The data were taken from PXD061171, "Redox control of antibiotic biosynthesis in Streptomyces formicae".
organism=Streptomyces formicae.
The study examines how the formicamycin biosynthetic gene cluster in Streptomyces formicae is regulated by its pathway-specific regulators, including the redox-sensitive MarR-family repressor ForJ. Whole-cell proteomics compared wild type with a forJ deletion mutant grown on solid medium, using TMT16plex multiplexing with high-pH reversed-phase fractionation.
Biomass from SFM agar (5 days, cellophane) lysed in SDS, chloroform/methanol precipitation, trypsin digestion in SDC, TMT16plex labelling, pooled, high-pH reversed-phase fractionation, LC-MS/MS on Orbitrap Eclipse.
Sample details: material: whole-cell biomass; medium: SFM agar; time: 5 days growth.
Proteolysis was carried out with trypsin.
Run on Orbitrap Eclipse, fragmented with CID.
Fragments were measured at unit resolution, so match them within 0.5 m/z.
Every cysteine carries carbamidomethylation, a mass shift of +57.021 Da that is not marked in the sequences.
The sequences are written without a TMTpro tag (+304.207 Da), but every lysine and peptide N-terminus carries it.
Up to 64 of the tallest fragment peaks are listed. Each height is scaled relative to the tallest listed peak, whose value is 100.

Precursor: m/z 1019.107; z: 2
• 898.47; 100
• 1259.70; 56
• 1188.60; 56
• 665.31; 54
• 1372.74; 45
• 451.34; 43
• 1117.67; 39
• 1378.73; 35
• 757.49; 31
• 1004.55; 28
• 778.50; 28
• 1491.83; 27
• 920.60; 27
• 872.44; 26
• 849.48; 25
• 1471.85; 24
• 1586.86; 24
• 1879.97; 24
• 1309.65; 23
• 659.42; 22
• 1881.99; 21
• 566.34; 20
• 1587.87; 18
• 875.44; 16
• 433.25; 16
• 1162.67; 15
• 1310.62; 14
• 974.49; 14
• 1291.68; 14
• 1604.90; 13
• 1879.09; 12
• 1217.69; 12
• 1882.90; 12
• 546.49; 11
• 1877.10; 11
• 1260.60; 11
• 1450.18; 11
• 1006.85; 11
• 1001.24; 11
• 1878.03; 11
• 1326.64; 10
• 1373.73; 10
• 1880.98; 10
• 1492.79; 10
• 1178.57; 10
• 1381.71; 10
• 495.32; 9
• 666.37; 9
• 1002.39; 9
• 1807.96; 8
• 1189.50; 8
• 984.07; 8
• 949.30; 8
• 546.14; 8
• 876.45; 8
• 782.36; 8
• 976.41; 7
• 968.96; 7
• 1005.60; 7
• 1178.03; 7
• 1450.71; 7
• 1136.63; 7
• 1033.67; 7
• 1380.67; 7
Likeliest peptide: QIISEELAAIVDK
Confidence: confident
Elemental formula: C79[13C]14H159N17[15N]4O28; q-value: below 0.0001; From protein: DNA gyrase subunit A (gyrA, A0A291QC50); Protein positions: 484-496; Taxon: Streptomyces formicae; Order taken from the database: none
Annotation:
• 898.47; 100 ?
• 1259.70; 56 b9+
• 1188.60; 56 b8+
• 665.31; 54 y3+
• 1372.74; 45 b10+
• 451.34; 43 y1+
• 1117.67; 39 b7+
• 1378.73; 35 y10+
• 757.49; 31 ?
• 1004.55; 28 b6+
• 778.50; 28 y4+
• 1491.83; 27 y11+
• 920.60; 27 y6+
• 872.44; 26 ?
• 849.48; 25 y5+
• 1471.85; 24 b11+
• 1586.86; 24 b12+
• 1879.97; 24 ?
• 1309.65; 23 ?
• 659.42; 22 b3+
• 1881.99; 21 ?
• 566.34; 20 y2+
• 1587.87; 18 ?
• 875.44; 16 b5+
• 433.25; 16 b1+
• 1162.67; 15 y8+
• 1310.62; 14 ?
• 974.49; 14 ?
• 1291.68; 14 y9+
• 1604.90; 13 y12+
• 1879.09; 12 ?
• 1217.69; 12 ?
• 1882.90; 12 ?
• 546.49; 11 b2+
• 1877.10; 11 ?
• 1260.60; 11 b9+ isotope
• 1450.18; 11 ?
• 1006.85; 11 ?
• 1001.24; 11 ?
• 1878.03; 11 ?
• 1326.64; 10 ?
• 1373.73; 10 b10+ isotope
• 1880.98; 10 ?
• 1492.79; 10 y11+ isotope
• 1178.57; 10 ?
• 1381.71; 10 ?
• 495.32; 9 ?
• 666.37; 9 y3+ isotope
• 1002.39; 9 ?
• 1807.96; 8 ?
• 1189.50; 8 b8+ isotope
• 984.07; 8 ?
• 949.30; 8 ?
• 546.14; 8 ?
• 876.45; 8 b5+ isotope
• 782.36; 8 ?
• 976.41; 7 a6+
• 968.96; 7 ?
• 1005.60; 7 b6+ isotope
• 1178.03; 7 ?
• 1450.71; 7 ?
• 1136.63; 7 ?
• 1033.67; 7 y7+
• 1380.67; 7 ?